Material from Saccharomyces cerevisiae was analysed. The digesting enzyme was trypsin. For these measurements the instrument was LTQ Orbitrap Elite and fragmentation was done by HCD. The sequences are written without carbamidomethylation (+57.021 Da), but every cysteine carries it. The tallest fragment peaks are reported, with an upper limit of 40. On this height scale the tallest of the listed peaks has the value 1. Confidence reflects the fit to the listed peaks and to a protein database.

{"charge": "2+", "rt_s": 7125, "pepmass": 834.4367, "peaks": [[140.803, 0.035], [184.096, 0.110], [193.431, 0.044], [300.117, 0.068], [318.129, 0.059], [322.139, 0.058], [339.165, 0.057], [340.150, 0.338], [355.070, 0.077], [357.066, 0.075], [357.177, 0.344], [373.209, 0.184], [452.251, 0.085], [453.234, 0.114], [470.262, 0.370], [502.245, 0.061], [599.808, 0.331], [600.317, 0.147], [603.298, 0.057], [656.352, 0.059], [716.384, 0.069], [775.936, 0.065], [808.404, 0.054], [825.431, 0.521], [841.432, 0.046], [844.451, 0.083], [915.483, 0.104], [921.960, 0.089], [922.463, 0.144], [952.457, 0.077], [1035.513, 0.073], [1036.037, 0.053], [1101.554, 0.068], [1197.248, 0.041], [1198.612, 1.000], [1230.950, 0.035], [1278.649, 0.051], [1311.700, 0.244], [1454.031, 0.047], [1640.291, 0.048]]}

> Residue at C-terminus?
K (lysine).

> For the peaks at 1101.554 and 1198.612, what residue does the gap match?
The peaks are 97.058 apart, matching proline (P) with residue mass 97.053.

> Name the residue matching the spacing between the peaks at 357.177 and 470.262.
That is a gap of 113.085, so it matches leucine or isoleucine (L/I) (residue mass 113.084).

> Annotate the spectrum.
y3 = 373.209; y5 = 603.298; y6 = 716.384; y7 = 844.451; y8 = 915.483; y9 = 1101.554; y10 = 1198.612; y10++ = 599.808; y11 = 1311.700; y11++ = 656.352; b2 = 357.177; b3 = 470.262; b2-H2O = 339.165; b2-NH3 = 340.150; b3-H2O = 452.251; b3-NH3 = 453.234; b10-NH3 = 1278.649; precursor-H2O++ = 825.431

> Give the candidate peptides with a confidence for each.
QK(succ)LPWAQLTEPEK
Assignment confidence: 0.99

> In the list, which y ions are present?
y3, y5, y6, y7, y8, y9, y10 and y11.

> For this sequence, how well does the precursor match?
Calculation gives m/z 834.4356, hence an error of +1.3 ppm.

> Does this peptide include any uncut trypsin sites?
Missed sites: 0.

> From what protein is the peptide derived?
Cytochrome c oxidase subunit 5A, mitochondrial (COX5A, P00424), residues 57 to 69.